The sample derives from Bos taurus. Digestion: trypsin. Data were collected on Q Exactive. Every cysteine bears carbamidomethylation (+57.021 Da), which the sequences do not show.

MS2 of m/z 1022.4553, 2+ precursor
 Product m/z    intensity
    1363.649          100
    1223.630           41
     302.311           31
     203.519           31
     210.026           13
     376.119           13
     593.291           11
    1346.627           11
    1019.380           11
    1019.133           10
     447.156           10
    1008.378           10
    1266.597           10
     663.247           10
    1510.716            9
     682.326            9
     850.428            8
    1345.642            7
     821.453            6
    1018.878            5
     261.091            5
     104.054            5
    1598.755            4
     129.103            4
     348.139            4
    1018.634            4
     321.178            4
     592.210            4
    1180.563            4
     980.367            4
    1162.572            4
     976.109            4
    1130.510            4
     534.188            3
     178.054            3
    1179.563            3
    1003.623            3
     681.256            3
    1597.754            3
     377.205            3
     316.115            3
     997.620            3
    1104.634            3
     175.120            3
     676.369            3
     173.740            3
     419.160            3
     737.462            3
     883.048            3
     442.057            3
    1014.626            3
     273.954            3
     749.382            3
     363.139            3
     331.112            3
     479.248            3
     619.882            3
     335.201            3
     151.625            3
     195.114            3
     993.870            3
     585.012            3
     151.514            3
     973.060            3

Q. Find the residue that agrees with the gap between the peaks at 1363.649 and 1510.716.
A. Peak-to-peak difference 147.067; matches phenylalanine (F), residue mass 147.068.

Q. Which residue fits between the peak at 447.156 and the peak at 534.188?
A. The interval measures 87.032 and matches serine (S), residue mass 87.032.

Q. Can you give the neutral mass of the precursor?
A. The m/z less the proton mass (1.00728), all multiplied by 2, is 2042.896 Da.

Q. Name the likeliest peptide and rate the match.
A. MEDASFPSGGNTTGVNSASSK (prob. 0.99)

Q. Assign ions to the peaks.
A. 104.054: Imm-M | 129.103: y1-H2O | 261.091: b2 | 316.115: int(EDA) | 321.178: y3 | 376.119: b3 | 419.160: a4 | 447.156: b4 | 479.248: y5 | 534.188: b5 | 593.291: y6 | 663.247: b6-H2O | 681.256: b6 | 682.326: y15++ | 749.382: y8 | 850.428: y9 | 1179.563: y13 | 1180.563: y13 isotope | 1266.597: y14 | 1345.642: y15-H2O | 1346.627: y15-NH3 | 1363.649: y15 | 1510.716: y16 | 1597.754: y17 | 1598.755: y17 isotope